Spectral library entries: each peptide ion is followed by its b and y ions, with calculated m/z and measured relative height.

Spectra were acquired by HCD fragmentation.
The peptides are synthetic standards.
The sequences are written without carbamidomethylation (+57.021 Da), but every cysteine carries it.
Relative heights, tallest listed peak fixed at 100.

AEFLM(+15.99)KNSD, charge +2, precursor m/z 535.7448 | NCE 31
* 134.045 -> 11 <y1>
* 201.087 -> 100 <b2>
* 221.077 -> 24 <y2>
* 348.155 -> 29 <b3>
* 362.171 -> 10 <y6^2+>
* 435.705 -> 18 <y7^2+>
* 461.239 -> 7 <b4>
* 463.215 -> 44 <y4>
* 610.250 -> 68 <y5>
* 723.334 -> 44 <y6>
* 850.413 -> 7 <b7>
* 870.403 -> 33 <y7>

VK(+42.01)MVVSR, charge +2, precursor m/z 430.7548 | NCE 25
* 175.119 -> 3 <y1>
* 262.151 -> 4 <y2>
* 270.181 -> 40 <b2>
* 361.219 -> 9 <y3>
* 381.221 -> 21 <y6^2+>
* 401.222 -> 8 <b3>
* 460.288 -> 19 <y4>
* 500.290 -> 3 <b4>
* 591.328 -> 100 <y5>
* 761.434 -> 16 <y6>

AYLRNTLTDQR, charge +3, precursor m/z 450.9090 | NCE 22
* 175.119 -> 1 <y1>
* 235.108 -> 13 <b2>
* 260.130 -> 8 <y4^2+>
* 303.178 -> 34 <y2>
* 316.672 -> 1 <y5^2+>
* 360.195 -> 18 <b6^2+>
* 416.737 -> 4 <b7^2+>
* 418.204 -> 14 <y3>
* 467.261 -> 4 <b8^2+>
* 502.268 -> 9 <y8^2+>
* 504.293 -> 2 <b4>
* 519.252 -> 100 <y4>
* 558.810 -> 91 <y9^2+>
* 618.336 -> 3 <b5>
* 632.336 -> 8 <y5>
* 640.341 -> 16 <y10^2+>
* 719.383 -> 29 <b6>
* 832.468 -> 6 <b7>

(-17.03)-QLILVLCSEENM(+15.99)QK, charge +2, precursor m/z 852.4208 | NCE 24
* 147.113 -> 4 <y1>
* 275.171 -> 3 <y2>
* 338.207 -> 30 <b3>
* 422.207 -> 6 <y3>
* 451.292 -> 93 <b4>
* 521.202 -> 2 <y8^2+>
* 536.250 -> 12 <y4>
* 550.360 -> 98 <b5>
* 577.744 -> 7 <y9^2+>
* 627.279 -> 9 <y10^2+>
* 663.444 -> 28 <b6>
* 665.292 -> 9 <y5>
* 683.821 -> 16 <y11^2+>
* 740.363 -> 4 <y12^2+>
* 794.335 -> 8 <y6>
* 823.475 -> 3 <b7>
* 881.367 -> 33 <y7>
* 1041.398 -> 72 <y8>
* 1154.482 -> 100 <y9>
* 1253.550 -> 23 <y10>
* 1366.634 -> 3 <y11>
* 1429.670 -> 3 <b12>

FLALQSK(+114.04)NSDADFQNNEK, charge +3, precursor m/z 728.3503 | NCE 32
* 147.113 -> 12 <y1>
* 261.160 -> 100 <b2>
* 276.155 -> 6 <y2>
* 332.197 -> 53 <b3>
* 390.198 -> 16 <y3>
* 504.241 -> 40 <y4>
* 632.300 -> 21 <y5>
* 762.340 -> 11 <y12^2+>
* 779.368 -> 43 <y6>
* 805.856 -> 11 <y13^2+>
* 894.395 -> 39 <y7>
* 961.946 -> 10 <y16^2+>
* 965.432 -> 38 <y8>
* 1080.459 -> 26 <y9>
* 1167.491 -> 30 <y10>
* 1281.534 -> 29 <y11>
* 1610.704 -> 7 <y13>

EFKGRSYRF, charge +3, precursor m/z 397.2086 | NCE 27
* 166.086 -> 2 <y1>
* 364.696 -> 2 <y5^2+>
* 393.206 -> 100 <y6^2+>
* 457.254 -> 69 <y7^2+>
* 462.235 -> 4 <b4>
* 485.251 -> 3 <y3>
* 512.770 -> 15 <b8^2+>
* 530.788 -> 18 <y8^2+>
* 572.283 -> 6 <y4>

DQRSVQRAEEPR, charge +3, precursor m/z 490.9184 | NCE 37
* 175.119 -> 16 <y1>
* 244.093 -> 3 <b2>
* 272.172 -> 100 <y2>
* 379.201 -> 2 <y6^2+>
* 400.194 -> 2 <b3>
* 401.214 -> 4 <y3>
* 435.731 -> 5 <b7^2+>
* 443.230 -> 6 <y7^2+>
* 471.249 -> 4 <b8^2+>
* 487.226 -> 3 <b4>
* 492.765 -> 4 <y8^2+>
* 530.257 -> 7 <y4>
* 535.771 -> 13 <b9^2+>
* 536.281 -> 22 <y9^2+>
* 586.294 -> 33 <b5>
* 600.292 -> 37 <b10^2+>
* 601.294 -> 15 <y5>
* 648.818 -> 2 <b11^2+>
* 714.353 -> 2 <b6>

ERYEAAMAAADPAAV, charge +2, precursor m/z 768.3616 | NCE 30
* 118.086 -> 2 <y1>
* 189.123 -> 11 <y2>
* 260.160 -> 2 <y3>
* 286.151 -> 2 <b2>
* 357.213 -> 41 <y4>
* 426.189 -> 10 <b7^2+>
* 461.708 -> 17 <b8^2+>
* 472.240 -> 5 <y5>
* 497.227 -> 19 <b9^2+>
* 532.745 -> 4 <b10^2+>
* 578.257 -> 3 <b4>
* 590.259 -> 11 <b11^2+>
* 638.785 -> 15 <b12^2+>
* 649.294 -> 4 <b5>
* 674.304 -> 4 <b13^2+>
* 720.331 -> 6 <b6>
* 851.372 -> 15 <b7>
* 922.409 -> 23 <b8>
* 993.446 -> 17 <b9>
* 1064.483 -> 23 <b10>
* 1179.510 -> 100 <b11>
* 1347.600 -> 6 <b13>

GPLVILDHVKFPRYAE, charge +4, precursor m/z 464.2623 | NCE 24
* 148.060 -> 6 <y1>
* 155.081 -> 44 <b2>
* 268.166 -> 17 <b3>
* 318.161 -> 3 <y5^2+>
* 367.234 -> 6 <b4>
* 382.873 -> 8 <y9^3+>
* 391.695 -> 2 <y6^2+>
* 407.245 -> 1 <b11^3+>
* 421.216 -> 2 <y10^3+>
* 455.743 -> 4 <y7^2+>
* 458.910 -> 9 <y11^3+>
* 480.318 -> 4 <b5>
* 496.605 -> 46 <y12^3+>
* 505.277 -> 4 <y8^2+>
* 529.628 -> 72 <y13^3+>
* 567.323 -> 84 <y14^3+>
* 569.663 -> 5 <b15^3+>
* 573.806 -> 10 <y9^2+>
* 599.673 -> 5 <y15^3+>
* 631.320 -> 14 <y10^2+>
* 635.315 -> 8 <y5>
* 687.862 -> 58 <y11^2+>
* 744.404 -> 100 <y12^2+>
* 782.383 -> 3 <y6>
* 793.938 -> 14 <y13^2+>
* 910.478 -> 2 <y7>

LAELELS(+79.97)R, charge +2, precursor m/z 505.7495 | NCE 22
* 175.119 -> 3 <y1>
* 185.128 -> 100 <b2>
* 292.626 -> 2 <y4^2+>
* 314.171 -> 57 <b3>
* 342.117 -> 11 <y2>
* 413.689 -> 13 <y6^2+>
* 427.255 -> 20 <b4>
* 449.208 -> 7 <y7^2+>
* 455.201 -> 13 <y3>
* 556.298 -> 10 <b5>
* 584.244 -> 25 <y4>
* 669.382 -> 2 <b6>
* 697.328 -> 50 <y5>
* 826.371 -> 71 <y6>
* 897.408 -> 40 <y7>

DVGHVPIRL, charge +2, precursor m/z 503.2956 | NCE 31
* 132.102 -> 6 <y1>
* 215.103 -> 5 <b2>
* 288.203 -> 8 <y2>
* 367.737 -> 11 <y6^2+>
* 396.248 -> 25 <y7^2+>
* 401.287 -> 12 <y3>
* 409.183 -> 28 <b4>
* 437.748 -> 26 <b8^2+>
* 445.782 -> 8 <y8^2+>
* 498.340 -> 100 <y4>
* 508.251 -> 13 <b5>
* 597.408 -> 41 <y5>
* 605.304 -> 6 <b6>
* 718.388 -> 4 <b7>
* 734.467 -> 9 <y6>
* 791.489 -> 21 <y7>

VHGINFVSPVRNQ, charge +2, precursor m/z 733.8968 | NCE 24
* 147.076 -> 5 <y1>
* 237.135 -> 86 <b2>
* 261.119 -> 4 <y2>
* 294.156 -> 26 <b3>
* 407.240 -> 29 <b4>
* 417.220 -> 8 <y3>
* 521.283 -> 13 <b5>
* 603.841 -> 5 <b11^2+>
* 613.342 -> 26 <y5>
* 615.833 -> 1 <y11^2+>
* 660.862 -> 14 <b12^2+>
* 668.352 -> 22 <b6>
* 684.363 -> 71 <y12^2+>
* 700.374 -> 50 <y6>
* 767.420 -> 32 <b7>
* 799.442 -> 27 <y7>
* 854.452 -> 12 <b8>
* 946.510 -> 16 <y8>
* 1050.573 -> 4 <b10>
* 1060.553 -> 44 <y9>
* 1173.637 -> 10 <y10>
* 1206.674 -> 2 <b11>
* 1230.659 -> 100 <y11>
* 1320.717 -> 2 <b12>

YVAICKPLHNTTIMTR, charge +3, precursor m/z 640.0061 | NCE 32
* 175.119 -> 7 <y1>
* 263.139 -> 59 <b2>
* 276.167 -> 2 <y2>
* 334.176 -> 30 <b3>
* 407.207 -> 7 <y3>
* 487.248 -> 17 <y8^2+>
* 520.291 -> 7 <y4>
* 543.790 -> 2 <y9^2+>
* 592.316 -> 30 <y10^2+>
* 598.816 -> 1 <b10^2+>
* 621.339 -> 12 <y5>
* 656.364 -> 28 <y11^2+>
* 722.387 -> 18 <y6>
* 736.379 -> 45 <y12^2+>
* 792.921 -> 29 <y13^2+>
* 828.440 -> 100 <y14^2+>
* 836.429 -> 36 <y7>
* 877.974 -> 8 <y15^2+>
* 973.488 -> 20 <y8>
* 1086.572 -> 7 <y9>
* 1183.625 -> 91 <y10>
* 1311.720 -> 4 <y11>
* 1471.751 -> 3 <y12>